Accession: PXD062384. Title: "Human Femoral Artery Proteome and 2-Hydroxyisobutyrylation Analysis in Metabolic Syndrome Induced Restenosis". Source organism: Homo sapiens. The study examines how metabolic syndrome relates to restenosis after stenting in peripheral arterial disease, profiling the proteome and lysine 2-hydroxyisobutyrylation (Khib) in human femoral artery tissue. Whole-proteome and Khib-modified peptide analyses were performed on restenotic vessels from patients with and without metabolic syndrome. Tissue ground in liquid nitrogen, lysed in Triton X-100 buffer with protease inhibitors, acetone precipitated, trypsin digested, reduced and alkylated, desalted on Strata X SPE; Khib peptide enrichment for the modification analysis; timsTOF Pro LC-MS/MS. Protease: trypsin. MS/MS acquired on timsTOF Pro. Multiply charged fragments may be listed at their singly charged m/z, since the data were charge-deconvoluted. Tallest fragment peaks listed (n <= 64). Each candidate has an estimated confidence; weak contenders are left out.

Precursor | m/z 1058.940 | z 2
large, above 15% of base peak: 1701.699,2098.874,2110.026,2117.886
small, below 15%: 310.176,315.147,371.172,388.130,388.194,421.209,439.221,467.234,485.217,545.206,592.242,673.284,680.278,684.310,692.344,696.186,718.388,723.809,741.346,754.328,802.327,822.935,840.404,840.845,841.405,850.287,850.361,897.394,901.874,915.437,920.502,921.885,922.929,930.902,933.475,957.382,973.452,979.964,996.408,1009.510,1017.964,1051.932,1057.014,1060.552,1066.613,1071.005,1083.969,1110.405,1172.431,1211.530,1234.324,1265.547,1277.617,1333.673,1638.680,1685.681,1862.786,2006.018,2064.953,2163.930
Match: AWGTPC(cam)EM(ox)C(cam)PAVNTSEYK, 90%
Modified residues: carbamidomethylation on C6, oxidation on M8 and carbamidomethylation on C9
Formula: C89H133N23O31S3
Calculated monoisotopic mass: 2115.8700 Da
Share of listed intensity explained: 21%
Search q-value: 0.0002
Protein: Fibrillin-1 (FBN1, P35555)
Location: 1569-1586
Taxon: Homo sapiens
Labelled peaks:
  310.176 y(2)
  439.221 y(3)
  741.346 y(6)
  840.404 y(7)
  1701.699 y(14)
  901.874 y(15)++
  315.147 b(3)
  673.284 b(6)
  802.327 b(7)
  421.209 y(3)-H2O
  921.885 y(16)-NH3++